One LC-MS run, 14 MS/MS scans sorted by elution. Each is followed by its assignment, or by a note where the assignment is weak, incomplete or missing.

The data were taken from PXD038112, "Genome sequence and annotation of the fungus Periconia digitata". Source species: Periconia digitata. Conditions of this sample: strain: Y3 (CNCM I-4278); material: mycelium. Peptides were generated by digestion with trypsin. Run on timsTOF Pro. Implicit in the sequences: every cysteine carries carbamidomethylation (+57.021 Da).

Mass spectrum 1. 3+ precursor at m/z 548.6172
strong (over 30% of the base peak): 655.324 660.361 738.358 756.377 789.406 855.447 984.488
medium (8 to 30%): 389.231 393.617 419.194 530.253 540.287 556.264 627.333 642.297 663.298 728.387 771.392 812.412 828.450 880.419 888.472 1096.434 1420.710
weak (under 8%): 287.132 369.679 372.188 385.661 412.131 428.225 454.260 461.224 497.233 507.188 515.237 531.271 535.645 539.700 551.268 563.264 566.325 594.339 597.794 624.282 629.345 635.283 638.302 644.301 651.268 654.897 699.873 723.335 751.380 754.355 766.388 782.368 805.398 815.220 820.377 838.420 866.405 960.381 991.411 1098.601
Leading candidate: NMRPGVTVEISANQK [fairly high]
Formula: C68H118N22O23S | Error: -9.9 ppm | Cleavages seen: 6 of 14 | From protein: Large ribosomal subunit protein uL6 alpha-beta domain-containing protein (PDIGIT_LOCUS110, A0A9W4XJ65) | Position in protein: 129-143
Peak annotations: 660.361 y6+, 789.406 y7+ +E, 888.472 y8+ +V, 699.873 y13++, 556.264 b5+, 655.324 b6+ +V, 756.377 b7+ +T, 855.447 b8+ +V, 428.225 b8++, 984.488 b9+ +E, 372.188 y3-NH3+, 530.253 y5-NH3+, 771.392 y7-H2O+, 638.302 b6-NH3+, 738.358 b7-H2O+, 838.420 b8-NH3+, 540.287 b10-H2O++, 627.333 a6+, 728.387 a7+, 454.260 int. PGVTV

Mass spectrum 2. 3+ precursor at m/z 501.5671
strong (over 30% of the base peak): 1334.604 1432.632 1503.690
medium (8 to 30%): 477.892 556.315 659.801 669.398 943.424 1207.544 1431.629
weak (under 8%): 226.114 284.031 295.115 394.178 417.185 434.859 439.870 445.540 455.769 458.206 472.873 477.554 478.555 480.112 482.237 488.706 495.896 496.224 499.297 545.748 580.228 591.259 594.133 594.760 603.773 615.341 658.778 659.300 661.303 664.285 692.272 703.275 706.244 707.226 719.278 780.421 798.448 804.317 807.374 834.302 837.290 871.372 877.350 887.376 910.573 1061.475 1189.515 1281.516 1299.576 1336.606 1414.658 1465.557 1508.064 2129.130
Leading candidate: APQENIQLGPQVR and an iron(III) ion in place of three protons (+52.911 Da), position not fixed by the fragments [fairly high]
From protein: 40S ribosomal protein S14 (PDIGIT_LOCUS13652, A0A9W4XW87) | Position in protein: 10-22
Peak annotations: 499.297 y4+, 556.315 y5+ +G, 669.398 y6+ +L, 455.769 y8++ +IQ, 603.773 y10++ +E(fe)N, 1334.604 y11+ +Q, 445.540 y11+++, 1431.629 y12+ +P, 706.244 b6+, 834.302 b7+ +Q, 780.421 y7-NH3+, 1189.515 y10-NH3+, 594.760 y10-H2O++, 659.300 y11-NH3++, 495.896 parent-NH3+++

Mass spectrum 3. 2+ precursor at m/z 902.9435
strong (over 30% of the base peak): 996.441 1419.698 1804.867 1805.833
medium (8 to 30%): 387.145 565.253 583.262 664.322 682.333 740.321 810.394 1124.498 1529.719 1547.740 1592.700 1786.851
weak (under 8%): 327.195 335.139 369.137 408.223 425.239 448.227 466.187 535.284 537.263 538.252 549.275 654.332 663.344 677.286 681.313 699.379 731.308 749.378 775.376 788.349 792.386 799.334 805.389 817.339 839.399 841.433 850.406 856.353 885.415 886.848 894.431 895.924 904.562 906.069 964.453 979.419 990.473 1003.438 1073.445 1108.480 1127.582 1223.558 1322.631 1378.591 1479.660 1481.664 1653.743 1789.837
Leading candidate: IVITGDNQNTAETICR [medium]
Peak annotations: 448.227 y3+ +ICR, 549.275 y4+ +T, 850.406 y7+ +TAE, 964.453 y8+ +N, 1378.591 y12+, 1479.660 y13+ +T, 740.321 y13++, 1592.700 y14+ +I, 841.433 b8+, 1127.582 b11+ +NTA, 538.252 y9-NH3++, 731.308 y13-H2O++, 788.349 y14-NH3++, 894.431 parent-NH3++, 1804.867 parent+

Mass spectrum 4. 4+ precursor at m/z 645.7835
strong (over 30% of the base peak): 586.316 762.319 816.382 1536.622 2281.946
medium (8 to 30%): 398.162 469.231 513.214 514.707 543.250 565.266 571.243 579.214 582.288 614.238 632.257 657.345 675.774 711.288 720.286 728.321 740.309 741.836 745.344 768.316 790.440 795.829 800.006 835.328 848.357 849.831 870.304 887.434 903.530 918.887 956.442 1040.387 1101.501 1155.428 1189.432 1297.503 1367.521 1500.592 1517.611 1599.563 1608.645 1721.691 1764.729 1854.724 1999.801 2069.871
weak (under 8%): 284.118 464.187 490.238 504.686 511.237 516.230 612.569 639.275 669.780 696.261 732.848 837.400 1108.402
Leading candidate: IANPDAYAASAPAAAAGGSGDAAPAAAEK, carrying an iron(III) ion in place of three protons (+52.911 Da) at an undetermined site [low]
Peak annotations: 586.316 y6+, 657.345 y7+ +A, 1040.387 y11+, 1367.521 y16+, 768.316 y18++ +PA, 1764.729 y21+ +ASA, 2069.871 y24+ +AYA, 2281.946 y26+ +PD, 571.243 y26++++, 582.288 b6+, 745.344 b7+ +Y, 816.382 b8+ +A, 887.434 b9+ +A, 711.288 y17-NH3++, 1517.611 y18-H2O+, 565.266 b6-NH3+, 728.321 b7-NH3+, 956.442 b10-H2O+

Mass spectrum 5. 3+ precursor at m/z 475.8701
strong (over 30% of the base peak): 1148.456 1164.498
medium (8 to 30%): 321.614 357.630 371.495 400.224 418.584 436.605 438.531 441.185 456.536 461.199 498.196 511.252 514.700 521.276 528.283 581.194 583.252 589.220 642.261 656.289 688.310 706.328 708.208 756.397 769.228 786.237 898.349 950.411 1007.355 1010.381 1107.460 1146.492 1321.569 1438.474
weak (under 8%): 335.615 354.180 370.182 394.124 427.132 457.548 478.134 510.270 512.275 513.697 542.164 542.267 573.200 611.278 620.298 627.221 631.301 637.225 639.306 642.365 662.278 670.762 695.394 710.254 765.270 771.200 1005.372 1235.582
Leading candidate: no confident match

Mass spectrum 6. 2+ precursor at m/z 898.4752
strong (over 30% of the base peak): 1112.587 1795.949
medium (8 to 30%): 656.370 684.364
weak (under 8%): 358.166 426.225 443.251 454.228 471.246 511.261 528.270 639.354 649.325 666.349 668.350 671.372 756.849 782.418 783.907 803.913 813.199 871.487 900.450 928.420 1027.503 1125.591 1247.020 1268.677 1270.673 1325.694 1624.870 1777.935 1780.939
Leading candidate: ATGQIGGVPGSSLGPIEAGK [fairly high]
Formula: C77H130N22O27 | Error: -6.5 ppm | Cleavages seen: 6 of 19 | From protein: Uncharacterized protein (PDIGIT_LOCUS11497, A0A9W4UN59) | Position in protein: 65-84
Peak annotations: 671.372 y7+, 871.487 y9+ +SL, 1112.587 y12+ +PGS, 1268.677 y14+ +GV, 1325.694 y15+ +G, 358.166 b4+, 528.270 b6+ +IG, 684.364 b8+ +GV, 1125.591 b13+, 471.246 y10-NH3++, 803.913 y18-NH3++, 454.228 b5-NH3+, 511.261 b6-NH3+, 666.349 b8-H2O+, 656.370 a8+, 1795.949 parent+

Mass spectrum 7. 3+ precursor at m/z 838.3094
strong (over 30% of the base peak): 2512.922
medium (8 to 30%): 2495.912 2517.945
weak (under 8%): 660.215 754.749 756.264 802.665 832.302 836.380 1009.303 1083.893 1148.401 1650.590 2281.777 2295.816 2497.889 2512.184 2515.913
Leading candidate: FAQDSEADAAMQNMNNVEFDGR and an iron(III) ion in place of three protons (+52.911 Da), position not fixed by the fragments [very low]
Peak annotations: 836.380 y7+, 1083.893 y19++, 2281.777 b20+, 832.302 parent-H2O+++, 2512.922 parent+

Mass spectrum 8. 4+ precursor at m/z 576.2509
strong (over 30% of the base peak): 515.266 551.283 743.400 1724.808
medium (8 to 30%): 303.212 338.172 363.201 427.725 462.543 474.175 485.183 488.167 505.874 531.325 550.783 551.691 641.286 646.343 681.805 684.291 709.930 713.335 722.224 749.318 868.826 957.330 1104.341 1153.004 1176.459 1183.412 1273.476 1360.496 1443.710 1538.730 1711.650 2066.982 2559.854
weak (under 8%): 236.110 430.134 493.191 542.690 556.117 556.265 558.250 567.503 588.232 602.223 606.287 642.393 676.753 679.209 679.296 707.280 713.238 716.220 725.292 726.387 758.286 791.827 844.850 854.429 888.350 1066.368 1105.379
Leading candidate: SFEELTVDEVASAQPDIDKR with an iron(III) ion in place of three protons (+52.911 Da); the site is not settled [low]
Peak annotations: 303.212 y2+ +KR, 531.325 y4+ +ID, 646.343 y5+ +D, 743.400 y6+ +P, 515.266 y9++ +SAQ, 550.783 y10++ +A, 493.191 b4+, 606.287 b5+ +L, 1273.476 b11+, 1360.496 b12+ +S, 726.387 y6-NH3+, 363.201 y6-H2O++, 854.429 y7-NH3+, 427.725 y7-NH3++

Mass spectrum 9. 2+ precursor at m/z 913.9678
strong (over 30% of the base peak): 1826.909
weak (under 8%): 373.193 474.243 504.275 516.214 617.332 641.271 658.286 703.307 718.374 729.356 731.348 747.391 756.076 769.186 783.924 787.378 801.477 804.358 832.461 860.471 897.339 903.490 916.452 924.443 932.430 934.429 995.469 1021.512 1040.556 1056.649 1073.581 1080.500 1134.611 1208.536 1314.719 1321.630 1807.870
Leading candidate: SLTAGDEIHALVFSPNR [low]
Peak annotations: 832.461 y7+, 903.490 y8+ +A, 1040.556 y9+ +H, 787.378 b8+, 924.443 b9+ +H, 995.469 b10+ +A

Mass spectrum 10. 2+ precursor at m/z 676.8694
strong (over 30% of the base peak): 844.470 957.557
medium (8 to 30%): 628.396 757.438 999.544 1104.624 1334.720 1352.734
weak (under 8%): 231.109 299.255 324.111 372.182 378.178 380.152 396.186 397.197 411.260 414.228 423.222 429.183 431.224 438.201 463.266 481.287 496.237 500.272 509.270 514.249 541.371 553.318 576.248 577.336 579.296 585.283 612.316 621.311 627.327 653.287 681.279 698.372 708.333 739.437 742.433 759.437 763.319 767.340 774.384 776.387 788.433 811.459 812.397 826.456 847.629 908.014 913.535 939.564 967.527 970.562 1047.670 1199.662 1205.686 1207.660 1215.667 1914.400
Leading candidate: FTFISESPIIAK [high]
Formula: C65H101N13O18 | Error: -10.7 ppm | Cleavages seen: 7 of 11 | From protein: Endoplasmic reticulum transmembrane protein (PDIGIT_LOCUS12859, A0A9W4XVQ4) | Position in protein: 40-51
Peak annotations: 541.371 y5+, 628.396 y6+ +S, 757.438 y7+ +E, 844.470 y8+ +S, 957.557 y9+ +I, 1104.624 y10+ +F, 1205.686 y11+ +T, 396.186 b3+ +FTF, 509.270 b4+ +I, 812.397 b7+ +SES, 739.437 y7-H2O+, 826.456 y8-H2O+, 414.228 y8-NH3++, 939.564 y9-H2O+, 231.109 b2-H2O+, 378.178 b3-H2O+, 1352.734 parent+, 411.260 int. SPII

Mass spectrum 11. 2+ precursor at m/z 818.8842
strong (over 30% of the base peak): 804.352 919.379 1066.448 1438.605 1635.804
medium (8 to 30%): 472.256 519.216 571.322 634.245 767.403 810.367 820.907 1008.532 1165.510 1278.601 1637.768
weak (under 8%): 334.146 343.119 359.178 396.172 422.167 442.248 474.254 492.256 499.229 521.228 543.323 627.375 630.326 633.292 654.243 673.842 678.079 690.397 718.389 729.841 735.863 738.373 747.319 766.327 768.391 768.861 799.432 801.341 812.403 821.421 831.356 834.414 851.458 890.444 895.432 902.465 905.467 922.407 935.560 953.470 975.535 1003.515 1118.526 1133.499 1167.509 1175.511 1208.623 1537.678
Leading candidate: VVCLVFDGIDPCDK [high]
Formula: C71H113N17O23S2 | Error: -6.0 ppm | Cleavages seen: 11 of 13 | From protein: Chitin synthase (PDIGIT_LOCUS3280, A0A9W4U8R6) | Position in protein: 270-283
Peak annotations: 422.167 y3+ +CDK, 519.216 y4+ +P, 634.245 y5+ +D, 747.319 y6+ +I, 804.352 y7+ +G, 919.379 y8+ +D, 1066.448 y9+ +F, 1165.510 y10+ +V, 1278.601 y11+ +L, 1438.605 y12+ +C, 1537.678 y13+ +V, 359.178 b3+ +VVC, 472.256 b4+ +L, 571.322 b5+ +V, 718.389 b6+ +F, 890.444 b8+ +DG, 1003.515 b9+ +I, 1118.526 b10+ +D, 690.397 a6+, 810.367 parent-NH3++

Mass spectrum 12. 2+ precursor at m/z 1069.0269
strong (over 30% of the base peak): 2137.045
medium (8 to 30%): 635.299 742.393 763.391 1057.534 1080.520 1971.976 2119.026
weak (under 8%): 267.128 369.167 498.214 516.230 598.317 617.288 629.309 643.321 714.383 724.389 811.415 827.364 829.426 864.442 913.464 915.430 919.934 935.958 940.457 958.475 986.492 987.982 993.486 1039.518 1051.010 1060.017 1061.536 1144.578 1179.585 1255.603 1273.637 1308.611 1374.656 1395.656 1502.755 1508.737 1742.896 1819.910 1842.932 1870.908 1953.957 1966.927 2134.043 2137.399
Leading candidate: AVESELLSEVSETKPAAETF [high]
Formula: C93H149N21O36 | Error: -3.8 ppm | Cleavages seen: 13 of 19 | From protein: AMP-activated protein kinase glycogen-binding domain-containing protein (PDIGIT_LOCUS15635, A0A9W4USU9) | Position in protein: 643-662
Peak annotations: 267.128 y2+ +TF, 635.299 y6+, 763.391 y7+ +K, 864.442 y8+ +T, 993.486 y9+ +E, 1080.520 y10+ +S, 1179.585 y11+ +V, 1308.611 y12+ +E, 1395.656 y13+ +S, 1508.737 y14+ +L, 811.415 y15++ +L, 1966.927 y18+ +ESE, 516.230 b5+, 629.309 b6+ +L, 742.393 b7+ +L, 829.426 b8+ +S, 958.475 b9+ +E, 1057.534 b10+ +V, 1144.578 b11+ +S, 1374.656 b13+ +ET, 1502.755 b14+ +K, 1870.908 b18+, 935.958 b18++, 1971.976 b19+ +T, 986.492 b19++, 617.288 y6-H2O+, 1819.910 y17-H2O+, 498.214 b5-H2O+, 724.389 b7-H2O+, 940.457 b9-H2O+, 1039.518 b10-H2O+, 1255.603 b12-H2O+, 1953.957 b19-H2O+, 1842.932 a18+, 1060.017 parent-H2O++, 2137.045 parent+

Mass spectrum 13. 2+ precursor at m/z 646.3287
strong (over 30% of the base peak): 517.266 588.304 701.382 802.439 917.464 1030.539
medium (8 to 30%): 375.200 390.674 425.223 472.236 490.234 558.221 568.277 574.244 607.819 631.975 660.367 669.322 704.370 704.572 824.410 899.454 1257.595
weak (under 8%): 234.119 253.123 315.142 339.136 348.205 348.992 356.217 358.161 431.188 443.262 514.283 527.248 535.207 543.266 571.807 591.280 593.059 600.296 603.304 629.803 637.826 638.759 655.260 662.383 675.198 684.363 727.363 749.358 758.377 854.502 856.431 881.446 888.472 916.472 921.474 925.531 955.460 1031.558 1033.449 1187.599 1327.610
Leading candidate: NFLDTLALNN(deam)R [medium] or NFLDTLALN(deam)NR [very low]
From protein: ATP synthase subunit 5, mitochondrial (PDIGIT_LOCUS12720, A0A9W4XPI7) | Position in protein: 124-134
Peak annotations for the first candidate: 517.266 y4+, 588.304 y5+ +A, 701.382 y6+ +L, 802.439 y7+ +T, 917.464 y8+ +D, 1030.539 y9+ +L, 375.200 b3+ +NFL, 490.234 b4+ +D, 591.280 b5+ +T, 704.370 b6+ +L, 888.472 b8+ +AL, 684.363 y6-NH3+, 899.454 y8-H2O+, 574.244 b5-NH3+, 758.377 b7-NH3+, 234.119 a2+, 637.826 parent-NH3++

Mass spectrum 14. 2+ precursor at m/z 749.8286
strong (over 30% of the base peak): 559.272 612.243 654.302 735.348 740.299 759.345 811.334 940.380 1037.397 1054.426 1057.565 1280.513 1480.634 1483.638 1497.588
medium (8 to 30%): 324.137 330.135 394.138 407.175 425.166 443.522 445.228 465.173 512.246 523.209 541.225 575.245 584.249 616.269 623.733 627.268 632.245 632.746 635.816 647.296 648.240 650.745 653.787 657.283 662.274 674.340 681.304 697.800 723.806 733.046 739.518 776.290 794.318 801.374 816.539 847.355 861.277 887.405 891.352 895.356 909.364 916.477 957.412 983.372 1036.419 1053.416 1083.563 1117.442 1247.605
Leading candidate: MFDAFQAENPELS [high]
Formula: C66H95N15O23S | Error: -1.3 ppm | Cleavages seen: 8 of 12 | From protein: NAD(P)-binding protein (PDIGIT_LOCUS2719, A0A9W4XR56) | Position in protein: 204-216
Peak annotations: 445.228 y4+, 559.272 y5+ +N, 759.345 y7+ +AE, 887.405 y8+ +Q, 394.138 b3+ +MFD, 465.173 b4+ +A, 612.243 b5+ +F, 740.299 b6+ +Q, 811.334 b7+ +A, 940.380 b8+ +E, 1054.426 b9+ +N, 1280.513 b11+ +PE, 794.318 b7-NH3+, 1036.419 b9-H2O+, 1037.397 b9-NH3+, 584.249 a5+